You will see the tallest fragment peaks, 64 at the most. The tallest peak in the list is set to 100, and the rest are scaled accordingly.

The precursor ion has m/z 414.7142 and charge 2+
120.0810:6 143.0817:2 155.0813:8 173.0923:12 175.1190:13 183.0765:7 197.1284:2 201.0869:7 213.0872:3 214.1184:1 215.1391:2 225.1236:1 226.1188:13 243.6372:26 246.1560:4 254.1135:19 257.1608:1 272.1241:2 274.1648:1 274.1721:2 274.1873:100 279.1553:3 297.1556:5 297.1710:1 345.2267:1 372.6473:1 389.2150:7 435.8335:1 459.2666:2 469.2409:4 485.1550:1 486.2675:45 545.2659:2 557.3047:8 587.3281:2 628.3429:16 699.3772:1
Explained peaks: 143.0817 [internal AA]; 173.0923 [a2]; 175.1190 [y1]; 183.0765 [b2-H2O]; 201.0869 [b2]; 213.0872 [internal PD]; 214.1184 [internal AAA]; 243.6372 [y4^2]; 254.1135 [b3-H2O]; 257.1608 [y2-NH3]; 272.1241 [b3]; 274.1873 [y2]; 279.1553 [y5^2]; 389.2150 [y3]; 469.2409 [y4-NH3]; 486.2675 [y4]; 557.3047 [y5]; 628.3429 [y6]; 699.3772 [y7]
Proposed sequence: EAAAPDVR
Confidence: 0.99
Mods: none | Calculated mass: 827.4137 Da | Error: +0.1 ppm | Share of listed intensity explained: 83% | Bonds covered: 7 of 7 | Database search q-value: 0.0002 | Protein match: Thioredoxin family protein (THSYN_04810, A0A2K8U4K5) | Position in protein: 145-152 | Neutral mass: 827.414 Da

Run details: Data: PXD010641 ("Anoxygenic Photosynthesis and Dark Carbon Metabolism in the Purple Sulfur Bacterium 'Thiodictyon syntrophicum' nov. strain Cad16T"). The sample was obtained from Candidatus Thiodictyon syntrophicum str. Cad16. Protein cleavage by trypsin. Acquired on Q Exactive with HCD.